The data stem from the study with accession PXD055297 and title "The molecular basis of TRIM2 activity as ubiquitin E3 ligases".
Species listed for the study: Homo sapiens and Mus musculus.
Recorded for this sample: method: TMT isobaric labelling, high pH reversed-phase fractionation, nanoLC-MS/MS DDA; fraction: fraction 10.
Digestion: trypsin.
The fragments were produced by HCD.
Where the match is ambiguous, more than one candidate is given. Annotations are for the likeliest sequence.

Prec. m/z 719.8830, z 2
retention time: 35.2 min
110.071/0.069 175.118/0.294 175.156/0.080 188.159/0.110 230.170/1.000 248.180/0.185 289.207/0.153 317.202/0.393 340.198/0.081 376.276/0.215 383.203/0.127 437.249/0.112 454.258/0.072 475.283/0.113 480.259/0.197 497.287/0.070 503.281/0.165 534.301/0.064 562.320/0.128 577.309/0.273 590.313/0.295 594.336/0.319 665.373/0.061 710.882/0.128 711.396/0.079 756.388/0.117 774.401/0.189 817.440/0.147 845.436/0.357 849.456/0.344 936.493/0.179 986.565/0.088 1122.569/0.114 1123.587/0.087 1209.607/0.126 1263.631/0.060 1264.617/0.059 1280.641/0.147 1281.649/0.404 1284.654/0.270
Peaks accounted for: y1 at 175.118, cleaved tag at 230.170, a1 at 289.207, b1 at 317.202, y3-17 at 383.203, a2 at 475.283, y4-17 at 480.259, y4 at 497.287, b2 at 503.281, a3 at 562.320, y5-17 at 577.309, b3 at 590.313, y5 at 594.336, y6 at 665.373, parent-18^2 at 710.882, b5-18 at 756.388, b5 at 774.401, a6 at 817.440, b6 at 845.436, y8 at 849.456, y9 at 936.493, y10 at 1122.569
ID: [TMT6plex]-SWSPSAPPPQR - 99%
Mods: a TMT 6/10/11-plex tag on the N-terminus; Chemical formula: C62[13C]4H100N17[15N]O18; Calculated mass: 1437.7568 Da; Error: -3.7 ppm; Intensity explained: 69%; Protein: Regulating synaptic membrane exocytosis protein 2 (Rims2, Q9EQZ7); Measured neutral mass: 1437.751 Da; Residues whose order the peaks leave open: P4-S5, P8-Q10